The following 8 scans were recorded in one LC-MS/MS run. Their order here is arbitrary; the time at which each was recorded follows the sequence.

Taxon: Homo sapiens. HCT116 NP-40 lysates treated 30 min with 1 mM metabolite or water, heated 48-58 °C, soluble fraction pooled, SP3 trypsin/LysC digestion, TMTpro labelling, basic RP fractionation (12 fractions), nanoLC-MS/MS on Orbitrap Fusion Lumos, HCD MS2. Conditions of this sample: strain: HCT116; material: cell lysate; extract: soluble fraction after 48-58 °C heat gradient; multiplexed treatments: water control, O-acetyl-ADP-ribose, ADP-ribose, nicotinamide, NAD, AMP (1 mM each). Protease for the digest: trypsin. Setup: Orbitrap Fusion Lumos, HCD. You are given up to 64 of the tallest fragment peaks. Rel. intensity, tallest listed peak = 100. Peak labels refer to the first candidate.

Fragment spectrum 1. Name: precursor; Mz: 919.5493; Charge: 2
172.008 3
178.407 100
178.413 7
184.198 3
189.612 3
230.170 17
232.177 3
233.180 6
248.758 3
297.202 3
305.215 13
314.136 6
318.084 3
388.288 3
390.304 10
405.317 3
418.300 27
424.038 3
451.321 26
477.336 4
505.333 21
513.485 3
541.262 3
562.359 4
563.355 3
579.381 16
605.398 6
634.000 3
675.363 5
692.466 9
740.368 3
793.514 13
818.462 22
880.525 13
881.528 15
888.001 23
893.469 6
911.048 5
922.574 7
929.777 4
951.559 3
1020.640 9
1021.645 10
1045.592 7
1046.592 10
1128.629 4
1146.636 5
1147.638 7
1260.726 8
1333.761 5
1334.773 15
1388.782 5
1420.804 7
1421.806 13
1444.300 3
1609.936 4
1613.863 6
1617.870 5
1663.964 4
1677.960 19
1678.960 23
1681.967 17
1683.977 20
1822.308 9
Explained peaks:
451.32 → y1
579.38 → y2
692.47 → y3
793.51 → y4
1020.64 → y6
1333.76 → y9
1420.80 → y10
418.30 → b1
505.33 → b2
818.46 → b5
1045.59 → b7
1146.64 → b8
562.36 → y2-NH3
1128.63 → b8-H2O
390.30 → a1
477.34 → a2
314.14 → internal PTD
541.26 → internal PTDVQ
305.22 → tag ion
1021.65 → y6 iso1
1421.81 → y10 iso1
Matches:
* [TMTpro]-LSPTDVQTIQK[TMTpro] (secure)
Retention time: 40.7 min

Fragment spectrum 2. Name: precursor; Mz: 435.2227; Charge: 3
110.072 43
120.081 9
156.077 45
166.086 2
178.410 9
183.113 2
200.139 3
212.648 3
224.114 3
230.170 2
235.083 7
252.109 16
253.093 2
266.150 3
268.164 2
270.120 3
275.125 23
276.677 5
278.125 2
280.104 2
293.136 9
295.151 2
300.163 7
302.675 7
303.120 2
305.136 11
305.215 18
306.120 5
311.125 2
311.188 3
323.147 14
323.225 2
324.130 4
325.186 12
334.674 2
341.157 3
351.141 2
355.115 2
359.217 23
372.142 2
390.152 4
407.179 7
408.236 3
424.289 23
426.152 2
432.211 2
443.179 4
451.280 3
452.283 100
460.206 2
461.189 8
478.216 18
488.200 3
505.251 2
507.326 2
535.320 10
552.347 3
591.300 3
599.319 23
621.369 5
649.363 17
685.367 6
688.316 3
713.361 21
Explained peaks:
156.08 → y1
293.14 → y2
407.18 → y3
478.22 → y4
591.30 → y5
452.28 → b1
599.32 → b2
713.36 → b3
275.13 → y2-H2O
390.15 → y3-NH3
460.21 → y4-H2O
461.19 → y4-NH3
688.32 → y6-NH3
535.32 → b2-CH4SO
649.36 → b3-CH4SO
424.29 → a1
685.37 → a3
224.11 → internal NH-CO
252.11 → internal NH
323.15 → internal ANH
110.07 → H immonium
120.08 → F immonium
305.22 → tag ion
Matches:
* [TMTpro]-FM[Oxidation]NLANHH (secure)
Retention time: 15.2 min

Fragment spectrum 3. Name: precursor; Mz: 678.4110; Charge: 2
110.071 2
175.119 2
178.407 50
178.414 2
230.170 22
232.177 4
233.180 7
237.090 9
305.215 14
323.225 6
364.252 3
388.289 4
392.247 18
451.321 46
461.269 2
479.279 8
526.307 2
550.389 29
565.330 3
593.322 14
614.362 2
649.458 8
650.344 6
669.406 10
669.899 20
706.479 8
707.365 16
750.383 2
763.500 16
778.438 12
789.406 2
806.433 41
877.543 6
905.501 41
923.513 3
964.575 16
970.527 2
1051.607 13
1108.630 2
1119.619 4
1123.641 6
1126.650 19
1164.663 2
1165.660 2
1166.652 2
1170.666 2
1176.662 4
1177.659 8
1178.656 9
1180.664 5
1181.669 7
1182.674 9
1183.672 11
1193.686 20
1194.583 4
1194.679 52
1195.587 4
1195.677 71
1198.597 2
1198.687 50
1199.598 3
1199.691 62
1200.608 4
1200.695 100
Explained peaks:
451.32 → y1
550.39 → y2
649.46 → y3
706.48 → y4
763.50 → y5
877.54 → y6
964.58 → y7
392.25 → b1
479.28 → b2
593.32 → b3
650.34 → b4
707.37 → b5
806.43 → b6
905.50 → b7
461.27 → b2-H2O
789.41 → b6-NH3
364.25 → a1
565.33 → a3
778.44 → a6
669.41 → precursor-H2O^2
669.90 → precursor-NH3^2
305.22 → tag ion
Matches:
* [TMTpro]-SSNGGVVK[TMTpro] (secure)
Retention time: 12.3 min

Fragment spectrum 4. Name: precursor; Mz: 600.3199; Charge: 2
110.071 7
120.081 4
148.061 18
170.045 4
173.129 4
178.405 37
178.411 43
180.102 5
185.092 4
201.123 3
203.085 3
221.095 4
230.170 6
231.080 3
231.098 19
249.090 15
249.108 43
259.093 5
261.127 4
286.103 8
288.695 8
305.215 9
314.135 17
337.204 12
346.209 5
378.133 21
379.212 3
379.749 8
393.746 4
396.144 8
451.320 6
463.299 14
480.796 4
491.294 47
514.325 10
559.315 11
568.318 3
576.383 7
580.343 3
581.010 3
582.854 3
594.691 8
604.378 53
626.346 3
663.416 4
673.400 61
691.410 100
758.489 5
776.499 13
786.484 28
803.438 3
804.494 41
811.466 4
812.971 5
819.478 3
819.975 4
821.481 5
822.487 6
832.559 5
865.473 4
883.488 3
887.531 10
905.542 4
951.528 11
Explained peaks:
148.06 → y1
249.11 → y2
396.14 → y3
491.29 → b1
604.38 → b2
691.41 → b3
804.49 → b4
951.53 → b5
231.10 → y2-H2O
378.13 → y3-H2O
673.40 → b3-H2O
786.48 → b4-H2O
887.53 → b5-CH4SO
463.30 → a1
576.38 → a2
663.42 → a3
776.50 → a4
568.32 → precursor-CH4SO^2
173.13 → internal IS-CO
201.12 → internal IS
221.10 → internal M[Oxidation]T-CO
231.08 → internal M[Oxidation]T-H2O
249.09 → internal M[Oxidation]T
261.13 → internal IM[Oxidation]
305.22 → tag ion
Matches:
* [TMTpro]-WISIM[Oxidation]TE (secure)
Retention time: 63.0 min

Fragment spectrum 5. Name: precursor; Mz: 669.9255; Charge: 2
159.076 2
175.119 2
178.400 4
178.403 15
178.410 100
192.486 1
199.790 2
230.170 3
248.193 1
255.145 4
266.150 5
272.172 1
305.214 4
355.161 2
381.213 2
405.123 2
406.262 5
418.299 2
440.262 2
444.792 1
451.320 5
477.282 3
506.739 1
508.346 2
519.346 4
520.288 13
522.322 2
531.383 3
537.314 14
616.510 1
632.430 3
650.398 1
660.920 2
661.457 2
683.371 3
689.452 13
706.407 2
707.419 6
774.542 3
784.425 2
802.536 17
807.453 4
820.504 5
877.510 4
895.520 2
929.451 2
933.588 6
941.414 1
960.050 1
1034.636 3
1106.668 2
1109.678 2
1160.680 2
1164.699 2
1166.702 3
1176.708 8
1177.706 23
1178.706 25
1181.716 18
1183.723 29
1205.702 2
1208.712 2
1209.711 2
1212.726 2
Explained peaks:
175.12 → y1
272.17 → y2
440.26 → y4
537.31 → y5
650.40 → y6
707.42 → y7
820.50 → y8
933.59 → y9
406.26 → b1
519.35 → b2
632.43 → b3
689.45 → b4
802.54 → b5
255.15 → y2-NH3
520.29 → y5-NH3
661.46 → a4
774.54 → a5
660.92 → precursor-H2O^2
266.15 → internal PPA
305.21 → tag ion
Matches:
* [TMTpro]-TLIGIPPAPR (secure)
Retention time: 54.3 min

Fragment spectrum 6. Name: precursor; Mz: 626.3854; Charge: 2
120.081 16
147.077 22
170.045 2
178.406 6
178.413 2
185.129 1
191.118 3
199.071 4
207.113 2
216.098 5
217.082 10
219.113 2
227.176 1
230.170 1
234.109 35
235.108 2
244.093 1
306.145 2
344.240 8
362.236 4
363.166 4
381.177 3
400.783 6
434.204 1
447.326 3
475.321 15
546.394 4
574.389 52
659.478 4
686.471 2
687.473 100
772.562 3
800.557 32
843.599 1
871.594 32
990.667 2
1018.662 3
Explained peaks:
147.08 → y1
234.11 → y2
381.18 → y3
362.24 → b1
475.32 → b2
574.39 → b3
687.47 → b4
800.56 → b5
871.59 → b6
1018.66 → b7
216.10 → y2-H2O
217.08 → y2-NH3
363.17 → y3-H2O
434.20 → y4-H2O
447.33 → a2
546.39 → a3
659.48 → a4
772.56 → a5
843.60 → a6
990.67 → a7
185.13 → internal IA
191.12 → internal AF-CO
207.11 → internal FS-CO
219.11 → internal AF
227.18 → internal LI
235.11 → internal FS
306.15 → internal AFS
120.08 → F immonium
Matches:
* [TMTpro]-GLVLIAFSQ (secure)
Retention time: 84.7 min

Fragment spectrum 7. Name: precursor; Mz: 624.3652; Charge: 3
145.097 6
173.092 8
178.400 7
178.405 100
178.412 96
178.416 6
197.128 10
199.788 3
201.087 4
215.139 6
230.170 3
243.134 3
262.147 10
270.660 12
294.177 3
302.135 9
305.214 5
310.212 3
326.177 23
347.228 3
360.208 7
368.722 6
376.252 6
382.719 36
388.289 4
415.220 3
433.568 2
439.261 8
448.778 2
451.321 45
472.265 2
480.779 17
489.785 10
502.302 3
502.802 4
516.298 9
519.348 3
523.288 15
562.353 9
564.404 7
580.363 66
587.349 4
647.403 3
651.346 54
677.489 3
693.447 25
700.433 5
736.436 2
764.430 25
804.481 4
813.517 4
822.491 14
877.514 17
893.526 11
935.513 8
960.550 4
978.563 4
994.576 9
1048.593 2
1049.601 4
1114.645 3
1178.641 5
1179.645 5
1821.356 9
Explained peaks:
451.32 → y1
580.36 → y2
693.45 → y3
347.23 → y3^2
822.49 → y4
893.53 → y5
994.58 → y6
376.25 → b1
523.29 → b2
651.35 → b3
764.43 → b4
877.51 → b5
978.56 → b6
1049.60 → b7
1178.64 → b8
562.35 → y2-H2O
804.48 → y4-H2O
587.35 → b3-CH4SO
700.43 → b4-CH4SO
813.52 → b5-CH4SO
960.55 → b6-H2O
1114.65 → b8-CH4SO
736.44 → a4
302.14 → internal TAE
415.22 → internal LTAE
305.21 → tag ion
1179.65 → b8 iso1
Matches:
* [TMTpro]-AM[Oxidation]QLLTAEIEK[TMTpro] (secure)
Retention time: 60.4 min

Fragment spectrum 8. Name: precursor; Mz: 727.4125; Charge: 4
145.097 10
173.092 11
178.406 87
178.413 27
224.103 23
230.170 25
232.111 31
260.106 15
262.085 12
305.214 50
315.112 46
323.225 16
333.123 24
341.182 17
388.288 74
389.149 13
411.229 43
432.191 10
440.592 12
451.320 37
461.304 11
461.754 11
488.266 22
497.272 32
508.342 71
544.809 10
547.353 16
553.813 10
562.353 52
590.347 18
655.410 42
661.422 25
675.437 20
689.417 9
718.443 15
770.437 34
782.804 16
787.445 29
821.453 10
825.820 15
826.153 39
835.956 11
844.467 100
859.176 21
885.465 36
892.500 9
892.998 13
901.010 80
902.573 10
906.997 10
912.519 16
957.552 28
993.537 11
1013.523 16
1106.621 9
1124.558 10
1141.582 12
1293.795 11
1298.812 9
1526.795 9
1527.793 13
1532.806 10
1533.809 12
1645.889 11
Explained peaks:
451.32 → y1
508.34 → y2
655.41 → y3
770.44 → y4
885.47 → y5
1013.52 → y6
1141.58 → y7
787.45 → y8^2
844.47 → y9^2
901.01 → y10^2
957.55 → y11^2
782.80 → y12^3
825.82 → y13^3
173.09 → b2
333.12 → b3
432.19 → b4
993.54 → b6
497.27 → b6^2
1106.62 → b7
553.81 → b7^2
1124.56 → y7-NH3
835.96 → y9-NH3^2
892.50 → y10-NH3^2
315.11 → b3-H2O
488.27 → b6-H2O^2
544.81 → b7-H2O^2
145.10 → a2
232.11 → internal C[Carbamidomethyl]V-CO
260.11 → internal C[Carbamidomethyl]V
262.09 → internal TC[Carbamidomethyl]
389.15 → internal C[Carbamidomethyl]VE
547.35 → internal NK[TMTpro]
562.35 → internal EK[TMTpro]
661.42 → internal VEK[TMTpro]
675.44 → internal EK[TMTpro]I
821.45 → internal C[Carbamidomethyl]VEK[TMTpro]
305.21 → tag ion
826.15 → y13^3 iso1
893.00 → y10-NH3^2 iso1
Matches:
* ATC[Carbamidomethyl]VEK[TMTpro]ILNK[TMTpro]QQDDFGK[TMTpro] (secure)
Retention time: 41.2 min